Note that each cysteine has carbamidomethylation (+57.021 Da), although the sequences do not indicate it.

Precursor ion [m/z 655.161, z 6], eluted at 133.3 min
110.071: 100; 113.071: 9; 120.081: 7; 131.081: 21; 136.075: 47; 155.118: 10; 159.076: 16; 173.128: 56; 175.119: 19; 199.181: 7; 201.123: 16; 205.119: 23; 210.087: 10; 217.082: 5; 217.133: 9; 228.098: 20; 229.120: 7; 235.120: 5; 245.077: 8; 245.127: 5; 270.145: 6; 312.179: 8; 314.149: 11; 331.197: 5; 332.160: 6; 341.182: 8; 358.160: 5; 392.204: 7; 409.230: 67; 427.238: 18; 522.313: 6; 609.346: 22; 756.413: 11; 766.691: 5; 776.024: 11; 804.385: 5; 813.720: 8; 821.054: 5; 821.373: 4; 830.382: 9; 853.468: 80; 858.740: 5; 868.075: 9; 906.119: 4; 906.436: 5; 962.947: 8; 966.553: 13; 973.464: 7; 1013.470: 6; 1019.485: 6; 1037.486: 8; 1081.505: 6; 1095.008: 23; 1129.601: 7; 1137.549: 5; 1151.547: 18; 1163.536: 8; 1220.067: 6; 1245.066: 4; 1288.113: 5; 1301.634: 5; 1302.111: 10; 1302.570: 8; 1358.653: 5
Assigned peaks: 175.119 y1, 312.179 y2, 409.230 y3, 205.119 y3(2+), 522.313 y4, 609.346 y5, 756.413 y6, 853.468 y7, 427.238 y7(2+), 966.553 y8, 159.076 b2, 392.204 y3-NH3, 228.098 b3-H2O, 341.182 b4-H2O, 1358.653 b12-NH3, 131.081 a2, 173.128 internal SI-CO, 201.123 internal SI, 217.082 internal DT, 217.133 internal PF-CO, 229.120 internal ID, 235.120 internal PH, 245.077 internal DE, 245.127 internal PF, 314.149 internal PFS-H2O, 332.160 internal PFS, 358.160 internal IDE, 110.071 imm. H, 120.081 imm. F, 136.075 imm. Y
Suggested sequence: ASSIIDELFQDRFFTREPQDTYHYLPFSLPHR - 90%
Monoisotopic mass: 3924.9224 Da; Bonds covered: 9 of 31; Protein: Clusterin (CLU, P10909); Residues: 183-214; Species: Homo sapiens

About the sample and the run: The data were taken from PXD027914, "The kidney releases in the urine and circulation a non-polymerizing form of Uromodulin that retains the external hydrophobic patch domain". Biological source: Homo sapiens. The sample: material: urine; method: Orbitrap Exploris 480, FAIMS 3 compensation voltages, 180 min gradient. The proteins had been digested by trypsin. Fragmentation was done with HCD.